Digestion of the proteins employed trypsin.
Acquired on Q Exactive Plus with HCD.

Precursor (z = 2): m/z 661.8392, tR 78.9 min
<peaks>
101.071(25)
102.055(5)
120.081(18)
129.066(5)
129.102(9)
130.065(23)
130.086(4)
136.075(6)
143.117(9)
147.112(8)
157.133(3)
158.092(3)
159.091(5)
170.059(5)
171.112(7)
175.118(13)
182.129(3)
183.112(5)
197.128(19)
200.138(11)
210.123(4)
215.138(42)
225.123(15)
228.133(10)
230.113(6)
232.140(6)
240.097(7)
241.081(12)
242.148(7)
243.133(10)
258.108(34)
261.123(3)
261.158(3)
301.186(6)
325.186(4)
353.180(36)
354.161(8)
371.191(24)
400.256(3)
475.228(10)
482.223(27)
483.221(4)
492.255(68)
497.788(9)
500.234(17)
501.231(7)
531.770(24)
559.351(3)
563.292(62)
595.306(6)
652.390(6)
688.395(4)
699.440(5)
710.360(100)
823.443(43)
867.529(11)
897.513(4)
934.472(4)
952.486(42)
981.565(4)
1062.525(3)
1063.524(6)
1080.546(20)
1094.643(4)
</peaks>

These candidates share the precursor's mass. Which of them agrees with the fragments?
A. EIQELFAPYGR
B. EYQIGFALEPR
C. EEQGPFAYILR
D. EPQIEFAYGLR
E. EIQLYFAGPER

It's A: EIQELFAPYGR. Matches (b and y ions) = 11 for A, 1 for B, 1 for C, 1 for D and 5 for E.

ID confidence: 0.99
Fragment annotation: {"y6+": 710.360, "y4+": 492.255, "y5+": 563.292, "y7+": 823.443, "y8+": 952.486, "a2+": 215.138, "b3-H2O+": 353.180, "int(QE)": 258.108, "b4-H2O+": 482.223, "imm Q": 101.071, "b3+": 371.191, "y9-H2O++": 531.770, "y9+": 1080.546, "imm F": 120.081, "b4+": 500.234, "b2-H2O+": 225.123, "y1+": 175.118, "y4-NH3+": 475.228, "b2+": 243.133, "b3-NH3+": 354.161, "int(QE-H2O)": 240.097, "int(IQ)": 242.148, "y9-NH3+": 1063.524, "int(QE-CO)": 230.113, "imm Y": 136.075, "b5-H2O+": 595.306, "y2+": 232.140, "a1+": 102.055, "y8-H2O+": 934.472, "int(PY)": 261.123, "y1-NH3+": 158.092, "int(LF)": 261.158, "y9-H2O+": 1062.525}